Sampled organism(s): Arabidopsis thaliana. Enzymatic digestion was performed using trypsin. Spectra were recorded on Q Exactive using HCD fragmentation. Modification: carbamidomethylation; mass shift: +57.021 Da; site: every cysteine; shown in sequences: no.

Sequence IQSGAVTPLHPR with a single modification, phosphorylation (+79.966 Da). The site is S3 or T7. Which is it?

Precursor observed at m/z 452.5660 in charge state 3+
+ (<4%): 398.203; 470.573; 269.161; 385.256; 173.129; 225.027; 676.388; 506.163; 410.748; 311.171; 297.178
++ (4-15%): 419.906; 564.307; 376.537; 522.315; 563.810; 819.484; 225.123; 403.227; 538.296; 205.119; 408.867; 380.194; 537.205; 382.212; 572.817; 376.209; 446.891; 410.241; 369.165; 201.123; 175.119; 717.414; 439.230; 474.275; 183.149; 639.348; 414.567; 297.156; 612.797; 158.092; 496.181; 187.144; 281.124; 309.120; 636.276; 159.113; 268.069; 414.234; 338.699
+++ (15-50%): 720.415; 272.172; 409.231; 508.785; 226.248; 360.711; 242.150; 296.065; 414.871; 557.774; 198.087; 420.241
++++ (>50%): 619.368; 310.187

When tested against y6^2+ at 360.711, y6 at 720.415 and y7 at 819.484, the placement at S3 holds and the placement at T7 does not. The residue carrying it is S3: IQS[+79.9663]GAVTPLHPR.

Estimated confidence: high, 99%
Fragment assignments: 619.368 y5, 310.187 y5^2+, 720.415 y6, 272.172 y2, 409.231 y3, 508.785 y10-H3PO4^2+, 360.711 y6^2+, 242.150 b2, 296.065 internal QS[+79.9663], 414.871 y11^3+, 557.774 y10^2+, 420.241 p-H3PO4^3+ M+1, 419.906 p-H3PO4^3+, 522.315 y4, 819.484 y7, 225.123 b2-NH3, 538.296 b6-H3PO4, 205.119 y3^2+, 537.205 b5, 572.817 y11-H3PO4^2+, 446.891 p-NH3^3+, 201.123 internal VT, 175.119 y1, 439.230 b5-H3PO4, 474.275 y9^2+, 639.348 b7-H3PO4, 612.797 y11-H2O^2+, 158.092 y1-NH3, 636.276 b6, 268.069 internal QS[+79.9663]-CO, 173.129 internal VT-CO, 225.027 internal S[+79.9663]G, 311.171 b3-H3PO4